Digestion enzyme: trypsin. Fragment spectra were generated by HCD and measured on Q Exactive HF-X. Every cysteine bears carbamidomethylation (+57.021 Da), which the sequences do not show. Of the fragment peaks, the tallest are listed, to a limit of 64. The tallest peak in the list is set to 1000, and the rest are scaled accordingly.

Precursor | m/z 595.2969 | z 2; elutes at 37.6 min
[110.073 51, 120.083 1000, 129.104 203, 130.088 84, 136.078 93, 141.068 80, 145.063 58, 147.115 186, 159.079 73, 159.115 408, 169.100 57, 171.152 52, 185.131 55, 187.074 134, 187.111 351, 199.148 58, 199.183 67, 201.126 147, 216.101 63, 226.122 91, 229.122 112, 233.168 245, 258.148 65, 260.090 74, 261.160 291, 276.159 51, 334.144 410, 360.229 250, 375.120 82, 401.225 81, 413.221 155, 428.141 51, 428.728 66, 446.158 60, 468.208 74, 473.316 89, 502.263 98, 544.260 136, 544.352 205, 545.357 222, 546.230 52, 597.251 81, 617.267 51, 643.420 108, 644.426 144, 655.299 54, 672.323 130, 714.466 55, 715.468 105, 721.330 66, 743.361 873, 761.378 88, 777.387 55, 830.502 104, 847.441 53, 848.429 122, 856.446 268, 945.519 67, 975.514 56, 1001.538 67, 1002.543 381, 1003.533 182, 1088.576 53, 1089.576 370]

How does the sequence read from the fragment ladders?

Neutral mass 1188.579 Da (precursor m/z 595.2969, 2+).

y ions in order from the C-terminus, measured from water plus a proton (19.018):
y1 147.115: +128.097 = K
y2 276.159: +129.044 = E
y3 413.221: +137.062 = H
y4 544.260: +131.039 = M
y5 672.323: +128.063 = Q
y6 743.361: +71.038 = A
y7 856.446: +113.085 = L/I
Delta mass, final y ion to intact peptide (MH+): 333.14 = possibly F + W (order not shown)

b-ion series, N-terminus onward, starting at 1.007 (a proton):
b ion 187.074: +186.067 = possibly W, or A + D, or E + G (order not shown)
b ion 334.144: +147.070 = F

Result: [gap 186.067]FLAQMHEK, incomplete where a mass is shown. Any L could be I.

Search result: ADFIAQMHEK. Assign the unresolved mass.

Gap 186.067 -> AD (186.064)
The peptide's calculated mass is 1188.560 Da.

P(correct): 99%
Assignments:
m/z 120.083: F immonium
m/z 743.361: y6
m/z 334.144: b3
m/z 856.446: y7
m/z 129.104: y1-H2O
m/z 147.115: y1
m/z 413.221: y3
m/z 544.260: y4
m/z 187.074: b2
m/z 672.323: y5
m/z 502.263: y8²⁺
m/z 130.088: y1-NH3
m/z 468.208: AQMH internal
m/z 159.079: a2
m/z 428.728: y7²⁺
m/z 258.148: y2-H2O
m/z 655.299: y5-NH3
m/z 276.159: y2
m/z 110.073: H immonium
Likely co-fragmented peptide: VSGDDAVAIVNK (2+), giving b2 187.111, y2 261.160, y3 360.229, y4 473.316, y5 544.352, y6 643.420, y7 714.466, y10 1001.538, y11 1088.576